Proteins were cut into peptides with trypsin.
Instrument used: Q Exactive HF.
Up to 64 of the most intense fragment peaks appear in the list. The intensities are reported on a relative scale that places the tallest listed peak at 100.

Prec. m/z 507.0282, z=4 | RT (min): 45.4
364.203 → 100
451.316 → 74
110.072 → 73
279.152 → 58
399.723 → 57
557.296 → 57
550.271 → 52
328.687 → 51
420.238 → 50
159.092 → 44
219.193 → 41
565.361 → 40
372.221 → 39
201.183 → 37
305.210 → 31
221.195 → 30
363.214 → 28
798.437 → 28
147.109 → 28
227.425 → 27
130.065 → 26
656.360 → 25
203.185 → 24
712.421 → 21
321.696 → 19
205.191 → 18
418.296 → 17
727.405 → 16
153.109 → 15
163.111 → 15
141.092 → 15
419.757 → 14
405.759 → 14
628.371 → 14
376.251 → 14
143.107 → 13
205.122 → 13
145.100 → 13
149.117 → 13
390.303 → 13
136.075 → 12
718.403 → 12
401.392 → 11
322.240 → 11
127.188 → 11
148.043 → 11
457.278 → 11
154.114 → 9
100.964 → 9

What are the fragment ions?
y1	451.316
y2	565.361
y3	712.421
b1	420.238
b2	557.296
b2++	279.152
b3	656.360
b3++	328.687
b4	727.405
b4++	364.203
b5	798.437
b5++	399.723
b7++	550.271
a3	628.371
Imm-H	110.072
Imm-W	159.092
intact tag	305.210

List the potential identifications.
(itraq8)-DHVAAWDTIFNK(itraq8)
Estimated confidence: 0.99